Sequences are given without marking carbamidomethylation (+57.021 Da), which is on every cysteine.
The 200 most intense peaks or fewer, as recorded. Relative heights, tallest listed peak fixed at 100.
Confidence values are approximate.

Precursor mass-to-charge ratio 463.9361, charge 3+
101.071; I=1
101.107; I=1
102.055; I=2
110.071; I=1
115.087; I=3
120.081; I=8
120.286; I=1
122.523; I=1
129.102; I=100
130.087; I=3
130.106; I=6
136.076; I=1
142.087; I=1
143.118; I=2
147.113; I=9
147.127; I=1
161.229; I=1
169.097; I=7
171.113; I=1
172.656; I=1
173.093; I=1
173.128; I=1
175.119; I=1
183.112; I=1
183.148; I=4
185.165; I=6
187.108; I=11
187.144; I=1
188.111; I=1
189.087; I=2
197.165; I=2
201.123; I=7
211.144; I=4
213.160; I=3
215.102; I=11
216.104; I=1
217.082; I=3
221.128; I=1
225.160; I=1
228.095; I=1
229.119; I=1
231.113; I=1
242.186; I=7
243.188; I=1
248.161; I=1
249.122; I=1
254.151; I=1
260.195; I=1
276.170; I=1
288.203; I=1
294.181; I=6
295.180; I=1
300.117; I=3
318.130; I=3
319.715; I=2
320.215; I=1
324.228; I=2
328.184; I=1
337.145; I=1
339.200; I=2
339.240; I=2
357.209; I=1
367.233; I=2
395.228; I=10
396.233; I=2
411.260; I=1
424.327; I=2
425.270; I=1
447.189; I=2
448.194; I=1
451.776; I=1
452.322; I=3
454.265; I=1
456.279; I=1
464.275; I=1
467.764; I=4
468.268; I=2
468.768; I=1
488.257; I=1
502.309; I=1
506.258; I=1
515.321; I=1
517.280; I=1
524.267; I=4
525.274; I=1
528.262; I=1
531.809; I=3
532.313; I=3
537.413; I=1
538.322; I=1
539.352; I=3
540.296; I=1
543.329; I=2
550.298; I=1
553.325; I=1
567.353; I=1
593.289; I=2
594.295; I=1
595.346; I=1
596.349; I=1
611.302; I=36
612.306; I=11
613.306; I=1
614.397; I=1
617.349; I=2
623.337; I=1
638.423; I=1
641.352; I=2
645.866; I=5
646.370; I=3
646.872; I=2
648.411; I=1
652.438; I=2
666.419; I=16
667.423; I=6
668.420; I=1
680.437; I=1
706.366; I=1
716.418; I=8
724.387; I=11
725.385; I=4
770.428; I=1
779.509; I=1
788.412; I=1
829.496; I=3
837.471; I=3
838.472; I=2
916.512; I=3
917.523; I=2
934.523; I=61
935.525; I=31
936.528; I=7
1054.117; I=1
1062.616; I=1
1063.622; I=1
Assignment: VDLKPLISETFK
Confidence: 0.99
PTMs: none
Elemental formula: C65H108N14O19
Theoretical neutral mass: 1388.7915 Da
Error: -3.6 ppm
Share of listed intensity explained: 84%
Measured neutral mass: 1388.786 Da
Fragment ions: K immonium (101.107) | E immonium (102.055) | F immonium (120.081) | y1-H2O (129.102) | y1-NH3 (130.087) | y1-H2O iso1 (130.106) | y1 (147.113) | int. IS-CO (173.128) | int. IS-H2O (183.112) | int. PL-CO (183.148) | a2 (187.108) | a2 iso1 (188.111) | int. SE-CO (189.087) | int. IS (201.123) | int. PL (211.144) | b2 (215.102) | b2 iso1 (216.104) | int. SE (217.082) | int. TF-CO (221.128) | int. DL (229.119) | int. TF-H2O (231.113) | int. LK (242.186) | int. LK iso1 (243.188) | int. TF (249.122) | y2-H2O (276.170) | y2 (294.181) | int. SET-H2O (300.117) | int. SET (318.130) | int. PLI (324.228) | b3 (328.184) | int. LKP (339.240) | y3 (395.228) | y3 iso1 (396.233) | int. PLIS (411.260) | int. LKPL (452.322) | int. DLKP (454.265) | b4 (456.279) | y8++ (467.764) | y8++ iso1 (468.268) | y8++ iso2 (468.768) | y4-H2O (506.258) | y4 (524.267) | y4 iso1 (525.274) | y9++ (531.809) | y9++ iso1 (532.313) | y5-H2O (593.289) | y5-H2O iso1 (594.295) | y5 (611.302) | y5 iso1 (612.306) | y5 iso2 (613.306) | a6 (638.423) | int. PLISET (641.352) | y11++ (645.866) | y11++ iso1 (646.370) | y11++ iso2 (646.872) | b6-H2O (648.411) | b6 (666.419) | b6 iso1 (667.423) | y6 (724.387) | y6 iso1 (725.385) | y7 (837.471) | y7 iso1 (838.472) | y8-H2O (916.512) | y8-H2O iso1 (917.523) | y8 (934.523) | y8 iso1 (935.525) | y8 iso2 (936.528) | y9 (1062.616) | y9 iso1 (1063.622)

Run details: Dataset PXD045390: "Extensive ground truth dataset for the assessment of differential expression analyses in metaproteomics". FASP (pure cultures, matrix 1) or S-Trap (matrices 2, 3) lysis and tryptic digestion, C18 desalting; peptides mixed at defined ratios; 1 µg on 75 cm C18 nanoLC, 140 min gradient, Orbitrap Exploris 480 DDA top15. The sample was digested using trypsin. Instrument and fragmentation method: Orbitrap Exploris 480, HCD.